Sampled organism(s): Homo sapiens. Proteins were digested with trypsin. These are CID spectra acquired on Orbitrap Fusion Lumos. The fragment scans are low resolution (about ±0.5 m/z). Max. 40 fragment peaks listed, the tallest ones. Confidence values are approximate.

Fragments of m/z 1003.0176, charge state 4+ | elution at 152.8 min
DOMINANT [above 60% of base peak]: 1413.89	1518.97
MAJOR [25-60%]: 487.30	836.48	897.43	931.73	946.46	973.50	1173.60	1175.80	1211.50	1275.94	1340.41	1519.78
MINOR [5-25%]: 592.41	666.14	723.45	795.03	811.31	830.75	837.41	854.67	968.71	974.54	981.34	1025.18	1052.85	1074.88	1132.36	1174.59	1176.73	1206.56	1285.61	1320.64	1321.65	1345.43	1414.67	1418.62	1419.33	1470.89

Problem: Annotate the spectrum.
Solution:
1173.60 → y10
1320.64 → y11 +F
968.71 → y14^2 +K(tmt)EE
1025.18 → y15^2 +I
1074.88 → y16^2 +V
1132.36 → y17^2 +D
1175.80 → y18^2 +S
1211.50 → y19^2 +A
1275.94 → y20^2 +E
1340.41 → y21^2 +E
1413.89 → y22^2 +F
1518.97 → y24^2 +PI
723.45 → b4
836.48 → b5 +L
973.50 → b6 +H
487.30 → b6^2
666.14 → b9^2 +PIF
795.03 → b11^2 +EE
830.75 → b12^2 +A
931.73 → b14^2 +SD
981.34 → b15^2 +V
811.31 → b17^3 +IK(tmt)
1345.43 → b19^2 +EE
897.43 → b19^3
1418.62 → b20^2 +F
946.46 → b20^3
1206.56 → b27^3
592.41 → b3 or b8^2
837.41 → b5 isotope
974.54 → b6 isotope
1174.59 → y10 isotope
1321.65 → y11 isotope

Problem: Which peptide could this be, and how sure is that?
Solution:
1. (tmt)-FSQMLHPIFEEASDVIK(tmt)EEFPNENQVVFAR (secure)

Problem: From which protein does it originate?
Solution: Endoplasmic reticulum resident protein 44 (ERP44, Q9BS26), residues 60 to 89.

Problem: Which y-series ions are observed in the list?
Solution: y10, y11, y14, y15, y16, y17, y18, y19, y20, y21, y22 and y24.

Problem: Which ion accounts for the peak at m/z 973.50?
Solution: m/z 973.50 is b6: the first 6 residues (FSQMLH), charge 1+.